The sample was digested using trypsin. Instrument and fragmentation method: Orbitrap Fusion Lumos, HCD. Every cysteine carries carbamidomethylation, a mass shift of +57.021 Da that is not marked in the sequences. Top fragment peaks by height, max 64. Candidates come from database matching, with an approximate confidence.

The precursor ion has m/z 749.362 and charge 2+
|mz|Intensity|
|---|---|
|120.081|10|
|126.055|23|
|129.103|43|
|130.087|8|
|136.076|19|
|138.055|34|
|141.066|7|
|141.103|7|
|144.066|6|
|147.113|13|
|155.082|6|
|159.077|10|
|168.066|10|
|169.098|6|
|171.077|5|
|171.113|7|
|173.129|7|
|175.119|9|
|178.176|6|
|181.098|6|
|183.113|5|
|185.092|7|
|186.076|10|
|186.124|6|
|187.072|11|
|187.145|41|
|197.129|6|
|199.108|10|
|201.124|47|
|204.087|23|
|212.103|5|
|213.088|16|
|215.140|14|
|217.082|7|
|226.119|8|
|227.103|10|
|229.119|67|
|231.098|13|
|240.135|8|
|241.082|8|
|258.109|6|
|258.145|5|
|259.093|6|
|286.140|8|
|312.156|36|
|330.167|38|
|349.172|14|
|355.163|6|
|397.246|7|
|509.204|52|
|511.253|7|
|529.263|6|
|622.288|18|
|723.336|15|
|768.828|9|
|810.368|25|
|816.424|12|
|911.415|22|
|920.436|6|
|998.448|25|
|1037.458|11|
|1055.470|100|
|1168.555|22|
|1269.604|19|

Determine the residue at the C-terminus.
K, that is, lysine.

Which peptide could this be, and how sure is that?
VETLGSTSTICSDK
Est. probability: 0.99

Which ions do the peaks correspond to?
y1-H2O at 129.103; y1-NH3 at 130.087; y1 at 147.113; internal LG at 171.113; internal TL-CO at 187.145; internal TL-H2O at 197.129; a2 at 201.124; internal ET-H2O at 213.088; internal TL at 215.140; b2 at 229.119; internal ET at 231.098; internal LGS-H2O at 240.135; internal LGS at 258.145; b3-H2O at 312.156; b3 at 330.167; y3 at 349.172; y4 at 509.204; y5 at 622.288; y6 at 723.336; y7 at 810.368; y8 at 911.415; y9 at 998.448; y10-H2O at 1037.458; y10 at 1055.470; y11 at 1168.555; y12 at 1269.604